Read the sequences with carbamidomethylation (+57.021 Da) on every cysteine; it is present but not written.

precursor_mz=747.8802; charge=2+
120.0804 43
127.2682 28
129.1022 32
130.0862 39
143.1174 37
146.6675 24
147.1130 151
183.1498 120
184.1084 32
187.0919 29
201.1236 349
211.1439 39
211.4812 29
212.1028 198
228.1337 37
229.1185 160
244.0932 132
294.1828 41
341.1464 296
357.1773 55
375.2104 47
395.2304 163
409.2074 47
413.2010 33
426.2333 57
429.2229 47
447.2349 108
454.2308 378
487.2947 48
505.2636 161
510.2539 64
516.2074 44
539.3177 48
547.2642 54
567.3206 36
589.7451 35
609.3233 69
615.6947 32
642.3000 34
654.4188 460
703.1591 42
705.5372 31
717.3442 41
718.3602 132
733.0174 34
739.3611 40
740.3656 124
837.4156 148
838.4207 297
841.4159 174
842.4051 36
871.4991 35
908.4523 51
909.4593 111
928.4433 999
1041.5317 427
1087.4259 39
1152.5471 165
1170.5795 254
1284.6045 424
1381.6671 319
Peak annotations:
y1	147.1130
y2	294.1828
y3	395.2304
y4	510.2539
y5	609.3233
y6	740.3656
y7	841.4159
y8	928.4433
y9	1041.5317
y10	1170.5795
y11	1284.6045
y12	1381.6671
b2	211.1439
b4	454.2308
b5	567.3206
y1-H2O	129.1022
y1-NH3	130.0862
y10-H2O	1152.5471
a2	183.1498
a4	426.2333
a5	539.3177
prec-NH3++	739.3611
int. PN-CO	184.1084
int. IS	201.1236
int. PN	212.1028
int. NE	244.0932
int. PNE	341.1464
int. NEI	357.1773
Imm-F	120.0804
Rank 1: LPNEISTMVDTFK
Estimated probability: 0.99
Modified residues: none | Elemental formula: C66H107N15O22S | Precursor mass error: +1.5 ppm | Share of listed intensity explained: 68% | Species: Trichoplusia ni | Observed mass: 1493.746 Da | Order not shown by the fragments: none

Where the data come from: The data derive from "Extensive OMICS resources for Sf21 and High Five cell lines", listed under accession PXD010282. Species listed for the study: Spodoptera frugiperda and Trichoplusia ni. The digesting enzyme was trypsin. The peak lists were processed by MaxQuant, which moves fragments of known charge to their 1+ m/z.